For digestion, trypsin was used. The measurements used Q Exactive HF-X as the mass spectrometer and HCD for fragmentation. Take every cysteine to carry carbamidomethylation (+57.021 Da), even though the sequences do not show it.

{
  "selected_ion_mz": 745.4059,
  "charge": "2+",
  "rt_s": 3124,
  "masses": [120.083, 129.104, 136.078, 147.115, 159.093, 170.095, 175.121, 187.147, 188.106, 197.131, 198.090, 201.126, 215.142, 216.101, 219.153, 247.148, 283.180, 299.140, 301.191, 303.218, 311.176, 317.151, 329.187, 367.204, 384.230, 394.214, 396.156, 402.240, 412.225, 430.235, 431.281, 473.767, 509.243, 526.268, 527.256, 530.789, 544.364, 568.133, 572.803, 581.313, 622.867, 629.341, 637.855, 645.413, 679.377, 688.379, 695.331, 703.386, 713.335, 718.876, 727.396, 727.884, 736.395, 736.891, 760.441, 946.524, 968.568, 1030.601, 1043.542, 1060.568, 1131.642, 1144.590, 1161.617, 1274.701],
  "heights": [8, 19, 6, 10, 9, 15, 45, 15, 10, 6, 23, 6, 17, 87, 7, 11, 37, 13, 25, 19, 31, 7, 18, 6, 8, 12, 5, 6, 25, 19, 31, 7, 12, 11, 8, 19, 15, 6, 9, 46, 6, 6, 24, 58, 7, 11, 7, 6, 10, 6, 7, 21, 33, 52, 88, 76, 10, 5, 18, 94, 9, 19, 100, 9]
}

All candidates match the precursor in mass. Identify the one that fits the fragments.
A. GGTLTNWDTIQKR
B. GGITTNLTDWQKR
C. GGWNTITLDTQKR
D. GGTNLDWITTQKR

A. Matches among the b and y ions: 18 for A, 12 for B, 5 for C and 7 for D.

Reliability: 0.99
Explained peaks: 175.121 [y1], 303.218 [y2], 431.281 [y3], 544.364 [y4], 645.413 [y5], 760.441 [y6], 946.524 [y7], 473.767 [y7(2+)], 1060.568 [y8], 530.789 [y8(2+)], 1161.617 [y9], 581.313 [y9(2+)], 1274.701 [y10], 637.855 [y10(2+)], 688.379 [y11(2+)], 216.101 [b3], 329.187 [b4], 430.235 [b5], 1043.542 [y8-NH3], 1144.590 [y9-NH3], 572.803 [y9-NH3(2+)], 629.341 [y10-NH3(2+)], 679.377 [y11-H2O(2+)], 198.090 [b3-H2O], 311.176 [b4-H2O], 412.225 [b5-H2O], 526.268 [b6-H2O], 527.256 [b6-NH3], 713.335 [b7-NH3], 188.106 [a3], 301.191 [a4], 402.240 [a5], 736.395 [precursor-H2O(2+)], 736.891 [precursor-NH3(2+)], 187.147 [int TL-CO], 197.131 [int TL-H2O], 215.142 [int TL], 159.093 [immonium W]